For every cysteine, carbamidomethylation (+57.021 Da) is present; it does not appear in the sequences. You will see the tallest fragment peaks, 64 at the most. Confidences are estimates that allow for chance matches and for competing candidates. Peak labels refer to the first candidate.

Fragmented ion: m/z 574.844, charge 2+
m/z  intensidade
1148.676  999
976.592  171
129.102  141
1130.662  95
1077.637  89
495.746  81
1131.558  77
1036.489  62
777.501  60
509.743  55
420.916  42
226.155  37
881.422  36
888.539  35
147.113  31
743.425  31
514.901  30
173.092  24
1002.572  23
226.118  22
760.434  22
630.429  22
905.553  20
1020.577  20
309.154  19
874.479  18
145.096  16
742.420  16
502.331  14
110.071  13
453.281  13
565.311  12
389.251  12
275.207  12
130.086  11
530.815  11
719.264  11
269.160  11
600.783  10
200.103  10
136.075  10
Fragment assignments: y_1 147.113, y_2 275.207, y_3 389.251, y_4 502.331, y_5 630.429, y_6 777.501, y_7 905.553, y_7^2 453.281, y_8 976.592, y_9 1077.637, b_2 173.092, b_7 760.434, b_8 874.479, b_9 1002.572, y_1-18 129.102, y_1-17 130.086, y_9-17^2 530.815, b_3-18 226.118, b_7-18 742.420, a_2 145.096, prec 1148.676
Putative IDs:
- ATAQFKINKK	0.99
Cleavages seen: 9 of 9; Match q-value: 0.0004; Protein match: Kinetochore protein Nuf2 (NUF2, Q9BZD4); Species: Homo sapiens; Measured neutral mass: 1147.673 Da; Stretches of unproven order: none

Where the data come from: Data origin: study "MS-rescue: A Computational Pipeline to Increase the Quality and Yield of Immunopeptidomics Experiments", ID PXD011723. Species sampled: Homo sapiens. The peptides were measured without protease digestion. Acquisition was done on Orbitrap Fusion Lumos.